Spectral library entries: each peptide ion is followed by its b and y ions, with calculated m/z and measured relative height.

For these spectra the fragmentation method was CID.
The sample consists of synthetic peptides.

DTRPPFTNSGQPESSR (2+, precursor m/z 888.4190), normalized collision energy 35
349.183=1 y3
373.183=2 b3
575.278=1 y5
702.331=5 y13^2
703.337=1 y6
780.382=1 y14^2
830.906=100 y15^2
1201.560=2 b11
1403.655=6 y13
1427.655=1 b13

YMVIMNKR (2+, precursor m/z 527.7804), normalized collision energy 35
175.119=5 y1
274.652=2 y4^2
295.111=52 b2
303.214=2 y2
331.194=5 y5^2
380.729=56 y6^2
394.180=28 b3
417.257=15 y3
440.725=2 b7^2
446.249=23 y7^2
507.264=15 b4
548.297=56 y4
638.304=4 b5
661.381=92 y5
760.450=100 y6
880.442=2 b7
891.490=3 y7

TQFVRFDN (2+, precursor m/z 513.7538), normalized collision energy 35
230.114=35 b2
248.088=1 y2
377.182=12 b3
395.156=4 y3
399.201=2 y6^2
447.727=11 b7^2
463.230=3 y7^2
476.250=7 b4
551.257=14 y4
632.352=6 b5
650.326=19 y5
779.420=6 b6
797.394=100 y6
894.447=10 b7

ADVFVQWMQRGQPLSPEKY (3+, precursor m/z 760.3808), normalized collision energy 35
286.140=4 b3
310.176=4 y2
417.224=13 y7^2
433.208=5 b4
532.277=13 b5
536.271=53 y4
587.814=17 y10^2
623.304=31 y5
631.311=24 b10^2
651.844=9 y11^2
659.822=8 b11^2
660.335=17 b6
717.364=20 y12^2
723.851=57 b12^2
736.388=4 y6
772.377=4 b13^2
810.404=32 y13^2
828.919=37 b14^2
833.440=78 y7
846.414=8 b7
872.435=100 b15^2
874.433=75 y14^2
920.962=1 b16^2
923.967=58 y15^2
961.499=3 y8
977.455=10 b8
985.483=13 b17^2
997.501=87 y16^2
1018.520=9 y9
1047.036=28 y17^2
1049.531=11 b18^2
1104.549=2 y18^2
1105.514=10 b9
1261.615=2 b10
1318.636=2 b11
1446.695=22 b12

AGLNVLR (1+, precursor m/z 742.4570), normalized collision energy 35
242.150=11 b3
288.203=17 y2
356.193=52 b4
387.271=18 y3
455.261=100 b5
501.314=14 y4
568.345=51 b6
614.398=17 y5
671.420=10 y6

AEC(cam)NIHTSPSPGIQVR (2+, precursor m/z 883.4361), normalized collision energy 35
361.118=2 b3
402.246=6 y3
475.161=5 b4
515.330=2 y4
572.352=4 y5
588.245=16 b5
589.817=9 y11^2
626.275=2 b12^2
646.359=1 y12^2
669.404=37 y6
682.817=2 b13^2
703.381=4 y13^2
725.304=34 b6
746.846=2 b14^2
756.436=6 y7
783.396=23 y14^2
796.380=2 b15^2
826.351=40 b7
847.918=5 y15^2
853.489=100 y8
913.383=27 b8
940.521=80 y9
1010.436=2 b9
1041.569=73 y10
1097.468=15 b10
1178.628=79 y11
1251.542=1 b12
1291.712=5 y12
1364.626=7 b13
1405.755=2 y13
1492.685=3 b14
1591.753=7 b15

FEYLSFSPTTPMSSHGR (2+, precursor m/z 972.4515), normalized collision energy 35
277.118=1 b2
369.199=1 y3
440.182=7 b3
456.231=2 y4
535.756=1 y10^2
543.263=3 y5
553.266=3 b4
579.272=2 y11^2
640.298=3 b5
674.304=2 y6
696.322=4 y13^2
752.864=7 y14^2
771.357=46 y7
787.366=4 b6
834.396=16 y15^2
856.885=9 b15^2
872.404=8 y8
874.398=8 b7
898.917=1 y16^2
1070.505=100 y10
1072.499=3 b9
1157.537=50 y11
1173.546=4 b10
1304.605=19 y12
1391.637=23 y13
1504.721=2 y14
1712.762=2 b15

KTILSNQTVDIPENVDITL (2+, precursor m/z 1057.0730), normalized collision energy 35
456.318=1 b4
657.393=1 b6
674.372=1 y6
785.452=3 b7
826.946=8 b15^2
884.460=9 b16^2
886.499=3 b8
900.467=81 y8
941.002=14 b17^2
985.568=18 b9
991.526=13 b18^2
1013.551=8 y9
1100.595=9 b10
1128.578=5 y10
1213.679=100 b11
1227.647=1 y11
1310.731=1 b12
1328.694=2 y12
1439.774=3 b13
1456.753=1 y13
1553.817=2 b14
1652.885=4 b15
1657.828=2 y15

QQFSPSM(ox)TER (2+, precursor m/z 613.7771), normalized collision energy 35
257.124=4 b2
368.668=7 y6^2
404.193=4 b3
405.209=14 y3
412.184=7 y7^2
485.719=7 y8^2
491.225=7 b4
549.748=11 y9^2
552.245=11 y4
736.329=100 y6
823.361=32 y7
970.430=14 y8